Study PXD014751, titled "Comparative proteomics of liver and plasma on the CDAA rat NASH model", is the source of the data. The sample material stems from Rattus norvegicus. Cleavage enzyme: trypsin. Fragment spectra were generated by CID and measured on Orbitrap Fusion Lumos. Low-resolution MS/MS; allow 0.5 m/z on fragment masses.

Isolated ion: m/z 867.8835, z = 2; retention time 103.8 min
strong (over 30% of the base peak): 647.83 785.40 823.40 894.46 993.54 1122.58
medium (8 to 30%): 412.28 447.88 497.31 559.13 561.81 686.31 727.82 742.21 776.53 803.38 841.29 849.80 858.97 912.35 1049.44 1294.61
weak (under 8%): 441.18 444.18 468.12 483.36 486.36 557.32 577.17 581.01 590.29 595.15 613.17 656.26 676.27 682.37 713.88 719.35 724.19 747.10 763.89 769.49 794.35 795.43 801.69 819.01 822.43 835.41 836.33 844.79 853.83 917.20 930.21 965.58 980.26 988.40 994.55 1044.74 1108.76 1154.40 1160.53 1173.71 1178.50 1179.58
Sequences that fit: {"(tmt)-QQAEHAVEGDC(cam)DF": "99%"}
Mods: a TMT 6/10/11-plex tag on the N-terminus and carbamidomethylation on C11; Precursor error: +0.4 ppm; Bonds covered: 11 of 12; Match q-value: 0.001; Species: Rattus norvegicus; Neutral mass: 1733.752 Da; Order not fixed by the main ion series: Q1-Q2
Explained peaks: 441.18 y3, 613.17 y5, 742.21 y6, 841.29 y7, 912.35 y8, 1049.44 y9, 1178.50 y10, 486.36 b2, 557.32 b3, 686.31 b4, 823.40 b5, 894.46 b6, 447.88 b6++, 993.54 b7, 497.31 b7++, 1122.58 b8, 561.81 b8++, 1179.58 b9, 1294.61 b10, 647.83 b10++, 727.82 b11++, 785.40 b12++, 595.15 y5-H2O, 724.19 y6-H2O, 776.53 b12-H2O++, 965.58 a7, 858.97 precursor-H2O++, 994.55 b7 13C